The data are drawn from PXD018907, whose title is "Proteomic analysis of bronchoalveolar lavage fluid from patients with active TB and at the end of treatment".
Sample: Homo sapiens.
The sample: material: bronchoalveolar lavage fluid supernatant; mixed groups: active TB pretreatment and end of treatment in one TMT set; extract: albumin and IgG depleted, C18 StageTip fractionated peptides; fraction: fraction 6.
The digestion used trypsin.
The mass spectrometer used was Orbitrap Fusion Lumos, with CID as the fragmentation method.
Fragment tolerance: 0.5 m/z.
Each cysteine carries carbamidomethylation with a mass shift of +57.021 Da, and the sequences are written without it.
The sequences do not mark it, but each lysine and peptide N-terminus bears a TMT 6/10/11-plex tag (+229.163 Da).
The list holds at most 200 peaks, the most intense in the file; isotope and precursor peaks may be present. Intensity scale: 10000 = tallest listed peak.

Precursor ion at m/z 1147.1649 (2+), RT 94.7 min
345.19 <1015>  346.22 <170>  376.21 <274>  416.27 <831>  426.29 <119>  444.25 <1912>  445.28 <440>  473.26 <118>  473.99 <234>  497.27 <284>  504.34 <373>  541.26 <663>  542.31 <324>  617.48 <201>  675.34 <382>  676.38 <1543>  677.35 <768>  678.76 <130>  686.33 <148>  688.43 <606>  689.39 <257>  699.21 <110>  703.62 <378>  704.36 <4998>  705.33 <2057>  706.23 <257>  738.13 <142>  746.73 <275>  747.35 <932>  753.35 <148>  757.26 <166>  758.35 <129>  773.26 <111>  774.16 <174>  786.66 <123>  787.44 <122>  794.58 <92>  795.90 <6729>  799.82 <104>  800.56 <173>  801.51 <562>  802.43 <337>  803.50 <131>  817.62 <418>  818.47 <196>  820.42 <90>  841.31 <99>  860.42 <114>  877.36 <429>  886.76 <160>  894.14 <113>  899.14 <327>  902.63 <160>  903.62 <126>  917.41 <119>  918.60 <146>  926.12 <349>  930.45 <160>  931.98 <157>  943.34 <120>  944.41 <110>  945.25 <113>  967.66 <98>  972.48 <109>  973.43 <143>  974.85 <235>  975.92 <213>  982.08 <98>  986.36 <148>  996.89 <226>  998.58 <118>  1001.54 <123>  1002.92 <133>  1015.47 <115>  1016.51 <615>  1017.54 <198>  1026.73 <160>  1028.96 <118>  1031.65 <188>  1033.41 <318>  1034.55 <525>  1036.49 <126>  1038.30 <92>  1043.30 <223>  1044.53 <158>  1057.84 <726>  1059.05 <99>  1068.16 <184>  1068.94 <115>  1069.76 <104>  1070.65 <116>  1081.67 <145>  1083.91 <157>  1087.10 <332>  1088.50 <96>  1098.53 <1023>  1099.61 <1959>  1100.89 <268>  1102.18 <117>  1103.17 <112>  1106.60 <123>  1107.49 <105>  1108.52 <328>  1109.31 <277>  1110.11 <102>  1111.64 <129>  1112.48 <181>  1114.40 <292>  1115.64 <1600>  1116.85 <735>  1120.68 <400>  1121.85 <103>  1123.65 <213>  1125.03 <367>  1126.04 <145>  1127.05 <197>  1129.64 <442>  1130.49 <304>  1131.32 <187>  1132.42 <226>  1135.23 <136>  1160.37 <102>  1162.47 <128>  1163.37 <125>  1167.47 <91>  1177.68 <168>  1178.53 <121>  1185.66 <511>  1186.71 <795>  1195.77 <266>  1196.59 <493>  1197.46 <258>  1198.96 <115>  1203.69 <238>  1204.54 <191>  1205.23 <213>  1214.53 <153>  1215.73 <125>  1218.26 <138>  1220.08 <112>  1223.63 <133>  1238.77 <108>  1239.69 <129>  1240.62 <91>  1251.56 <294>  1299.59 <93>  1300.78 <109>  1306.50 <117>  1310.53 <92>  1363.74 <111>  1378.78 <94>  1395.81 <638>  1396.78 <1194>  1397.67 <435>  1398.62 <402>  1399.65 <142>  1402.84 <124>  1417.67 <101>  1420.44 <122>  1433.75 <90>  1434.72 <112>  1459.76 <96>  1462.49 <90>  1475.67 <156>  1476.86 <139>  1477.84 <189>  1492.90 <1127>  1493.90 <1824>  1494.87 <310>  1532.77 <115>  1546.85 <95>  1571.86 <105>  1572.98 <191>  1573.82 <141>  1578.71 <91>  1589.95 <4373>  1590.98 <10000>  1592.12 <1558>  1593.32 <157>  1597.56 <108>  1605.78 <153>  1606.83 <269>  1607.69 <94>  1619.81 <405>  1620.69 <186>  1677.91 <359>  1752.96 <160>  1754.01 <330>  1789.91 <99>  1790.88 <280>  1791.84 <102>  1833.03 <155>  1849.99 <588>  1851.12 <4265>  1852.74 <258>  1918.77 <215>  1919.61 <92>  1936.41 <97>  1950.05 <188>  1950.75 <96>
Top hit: DVPYPPPLSPAIEAIQK
Probability correct: 0.99
Molecular formula: C102[13C]8H175N21[15N]2O29
Calculated mass: 2292.3135 Da
Matched intensity: 38%
Bonds covered: 13 of 16
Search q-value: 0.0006
Species: Homo sapiens
Neutral mass: 2292.315 Da
Order taken from the database: P7-L8, P10-I12
Interpreted peaks:
y1	376.21
y2	504.34
y3	617.48
y4	688.43
y5	817.62
y8	1098.53
y9	1185.66
y11	1395.81
y12	1492.90
y12^2	747.35
y13	1589.95
y13^2	795.90
y15	1849.99
b1	345.19
b2	444.25
b3	541.26
b4	704.36
b5	801.51
b8	1108.52
b9	1195.77
a2	416.27
a4	676.38
b2 iso1	445.28
y4 iso1	689.39
b4 iso1	705.33
b5 iso1	802.43
y5 iso1	818.47